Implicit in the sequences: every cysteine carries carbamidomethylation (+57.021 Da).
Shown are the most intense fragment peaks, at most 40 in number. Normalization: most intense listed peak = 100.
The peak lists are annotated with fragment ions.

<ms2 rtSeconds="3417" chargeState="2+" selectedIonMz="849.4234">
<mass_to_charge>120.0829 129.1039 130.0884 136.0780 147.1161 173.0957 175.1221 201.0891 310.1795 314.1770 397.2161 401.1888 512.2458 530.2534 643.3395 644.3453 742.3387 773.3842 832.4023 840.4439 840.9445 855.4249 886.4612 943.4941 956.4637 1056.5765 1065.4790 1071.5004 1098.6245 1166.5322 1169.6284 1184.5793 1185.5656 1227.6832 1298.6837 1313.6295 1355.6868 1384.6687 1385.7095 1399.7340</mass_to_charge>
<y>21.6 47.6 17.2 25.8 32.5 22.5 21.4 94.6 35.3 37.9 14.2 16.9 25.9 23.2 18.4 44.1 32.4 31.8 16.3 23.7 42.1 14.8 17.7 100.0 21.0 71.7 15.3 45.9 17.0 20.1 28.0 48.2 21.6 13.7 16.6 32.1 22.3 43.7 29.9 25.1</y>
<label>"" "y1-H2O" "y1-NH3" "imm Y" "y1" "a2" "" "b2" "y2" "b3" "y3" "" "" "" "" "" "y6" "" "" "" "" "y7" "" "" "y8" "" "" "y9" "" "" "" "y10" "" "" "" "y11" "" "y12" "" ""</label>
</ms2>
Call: EAIAELDTLSEESYK (prob. 99%)
Chemical formula: C73H116N16O30
Calculated mass: 1696.8043 Da
Error: +16.4 ppm
Matched intensity: 45%
Precursor neutral mass: 1696.832 Da
Cleavage: one end was not made by the enzyme

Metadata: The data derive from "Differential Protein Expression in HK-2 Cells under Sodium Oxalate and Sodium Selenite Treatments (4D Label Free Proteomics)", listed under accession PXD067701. Sample source (organism): Homo sapiens. Digestion enzyme: trypsin. Recorded with HCD fragmentation (instrument: Q Exactive).